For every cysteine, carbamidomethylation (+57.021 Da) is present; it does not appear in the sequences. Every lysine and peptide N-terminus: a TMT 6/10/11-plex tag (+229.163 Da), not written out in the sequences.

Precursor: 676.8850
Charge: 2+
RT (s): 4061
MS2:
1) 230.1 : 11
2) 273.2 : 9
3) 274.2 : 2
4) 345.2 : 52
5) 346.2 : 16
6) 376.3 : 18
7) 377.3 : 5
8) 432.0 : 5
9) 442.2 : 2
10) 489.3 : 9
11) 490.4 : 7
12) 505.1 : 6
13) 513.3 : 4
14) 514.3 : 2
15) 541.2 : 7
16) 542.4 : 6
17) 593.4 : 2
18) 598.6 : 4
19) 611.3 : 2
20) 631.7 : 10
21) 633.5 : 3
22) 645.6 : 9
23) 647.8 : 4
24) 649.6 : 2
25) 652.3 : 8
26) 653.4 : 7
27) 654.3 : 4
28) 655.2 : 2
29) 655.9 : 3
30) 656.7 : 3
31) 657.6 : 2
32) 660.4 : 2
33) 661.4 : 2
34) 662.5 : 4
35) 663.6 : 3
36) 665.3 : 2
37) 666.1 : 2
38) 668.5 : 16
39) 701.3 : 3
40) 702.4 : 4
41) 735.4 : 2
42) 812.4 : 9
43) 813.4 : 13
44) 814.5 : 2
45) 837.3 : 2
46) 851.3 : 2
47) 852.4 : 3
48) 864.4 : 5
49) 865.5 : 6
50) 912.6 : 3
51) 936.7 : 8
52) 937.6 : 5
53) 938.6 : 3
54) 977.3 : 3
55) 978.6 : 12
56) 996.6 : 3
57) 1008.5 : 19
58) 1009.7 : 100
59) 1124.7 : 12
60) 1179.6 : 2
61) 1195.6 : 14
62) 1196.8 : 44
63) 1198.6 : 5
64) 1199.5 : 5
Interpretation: DPVCYLK
Certainty: 98%
Modified residues: only the fixed ones
Elemental formula: C56[13C]8H103N11[15N]2O16S
Calculated monoisotopic mass: 1351.7576 Da
Precursor mass error: -1.6 ppm
Neutral mass: 1351.755 Da
Annotation: 345.2: b1; 376.3: y1; 377.3: y1 M+1; 442.2: b2; 489.3: y2; 513.3: a3; 541.2: b3; 652.3: y3; 701.3: b4; 812.4: y4; 864.4: b5; 977.3: b6; 1008.5: y6

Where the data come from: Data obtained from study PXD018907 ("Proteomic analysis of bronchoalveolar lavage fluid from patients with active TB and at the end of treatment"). The sample originates from Homo sapiens. The sample: material: bronchoalveolar lavage fluid supernatant; mixed groups: active TB pretreatment and end of treatment in one TMT set; extract: albumin and IgG depleted, C18 StageTip fractionated peptides; fraction: fraction 5. Protein cleavage by trypsin. These are CID spectra acquired on Orbitrap Fusion Lumos. Fragment tolerance: 0.5 m/z.